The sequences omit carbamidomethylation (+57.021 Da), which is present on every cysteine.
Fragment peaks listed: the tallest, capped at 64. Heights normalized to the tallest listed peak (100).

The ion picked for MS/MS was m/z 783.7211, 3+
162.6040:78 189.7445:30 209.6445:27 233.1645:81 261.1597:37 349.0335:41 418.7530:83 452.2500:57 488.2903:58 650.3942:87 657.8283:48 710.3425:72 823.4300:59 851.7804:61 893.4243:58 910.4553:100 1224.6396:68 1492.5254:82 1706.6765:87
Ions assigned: y4 452.25, y6 710.34, y7 823.43, y8 910.46, b2 261.16, b5 488.29, y8-NH3 893.42, a2 233.16
Plausible peptides: {"LFIGGLSYETTEQSLEEAFSK": 0.90}
Molecular formula: C106H161N23O37
Precursor mass error: -0.4 ppm
Matched intensity: 43%
Bond coverage: 6 of 20
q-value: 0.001

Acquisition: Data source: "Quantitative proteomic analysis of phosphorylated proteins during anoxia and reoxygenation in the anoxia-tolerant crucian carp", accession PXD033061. Species sampled: Carassius carassius. The digesting enzyme was trypsin. Instrument | Q Exactive.